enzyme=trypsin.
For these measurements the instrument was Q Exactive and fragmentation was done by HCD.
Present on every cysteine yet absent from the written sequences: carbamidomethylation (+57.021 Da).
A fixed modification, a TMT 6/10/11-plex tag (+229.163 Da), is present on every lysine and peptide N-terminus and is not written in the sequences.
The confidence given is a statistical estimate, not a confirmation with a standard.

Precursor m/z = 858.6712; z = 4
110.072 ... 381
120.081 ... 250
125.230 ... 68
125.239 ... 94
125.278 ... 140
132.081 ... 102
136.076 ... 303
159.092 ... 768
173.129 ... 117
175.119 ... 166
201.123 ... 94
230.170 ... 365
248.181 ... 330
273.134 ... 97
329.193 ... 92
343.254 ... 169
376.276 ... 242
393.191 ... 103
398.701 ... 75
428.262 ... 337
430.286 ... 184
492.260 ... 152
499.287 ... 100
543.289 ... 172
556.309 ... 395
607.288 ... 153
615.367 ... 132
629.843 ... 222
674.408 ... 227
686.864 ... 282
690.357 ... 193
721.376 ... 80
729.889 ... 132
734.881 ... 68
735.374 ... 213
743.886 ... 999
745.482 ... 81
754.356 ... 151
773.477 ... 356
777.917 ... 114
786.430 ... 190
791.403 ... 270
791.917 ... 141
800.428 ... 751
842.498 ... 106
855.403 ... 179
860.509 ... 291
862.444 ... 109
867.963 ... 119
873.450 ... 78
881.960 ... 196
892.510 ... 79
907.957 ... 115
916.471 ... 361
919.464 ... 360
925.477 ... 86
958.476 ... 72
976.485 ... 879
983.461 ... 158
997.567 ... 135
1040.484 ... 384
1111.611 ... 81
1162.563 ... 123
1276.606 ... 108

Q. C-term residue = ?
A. R (arginine).

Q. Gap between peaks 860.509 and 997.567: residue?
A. Subtraction gives 137.058, which matches the residue mass of histidine (H) (137.059).

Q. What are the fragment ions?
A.
m/z 175.119: y1+
m/z 393.191: y3+
m/z 492.260: y4+
m/z 607.288: y5+
m/z 754.356: y6+
m/z 855.403: y7+
m/z 983.461: y9+
m/z 1040.484: y10+
m/z 343.254: b1+
m/z 430.286: b2+
m/z 674.408: b4+
m/z 773.477: b5+
m/z 860.509: b6+
m/z 997.567: b7+
m/z 499.287: b7++
m/z 1111.611: b8+
m/z 556.309: b8++
m/z 629.843: b9++
m/z 686.864: b10++
m/z 743.886: b11++
m/z 800.428: b12++
m/z 881.960: b13++
m/z 925.477: b14++
m/z 329.193: y3-CH4SO+
m/z 428.262: y4-CH4SO+
m/z 543.289: y5-CH4SO+
m/z 690.357: y6-CH4SO+
m/z 791.403: y7-CH4SO+
m/z 862.444: y8-CH4SO+
m/z 919.464: y9-CH4SO+
m/z 976.485: y10-CH4SO+
m/z 1162.563: y11-CH4SO+
m/z 1276.606: y12-CH4SO+
m/z 842.498: b6-H2O+
m/z 734.881: b11-H2O++
m/z 735.374: b11-NH3++
m/z 791.917: b12-NH3++
m/z 873.450: b13-NH3++
m/z 916.471: b14-H2O++
m/z 745.482: a5+
m/z 173.129: SL-CO internal
m/z 201.123: SL internal
m/z 110.072: Imm-H
m/z 120.081: Imm-F
m/z 136.076: Imm-Y
m/z 159.092: Imm-W
m/z 230.170: intact tag

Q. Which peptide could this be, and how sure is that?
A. ISPFVSHNFNNLYSLENWGGATFDVAM[Oxidation]R, probability 99%

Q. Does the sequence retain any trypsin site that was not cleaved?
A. Count: 0.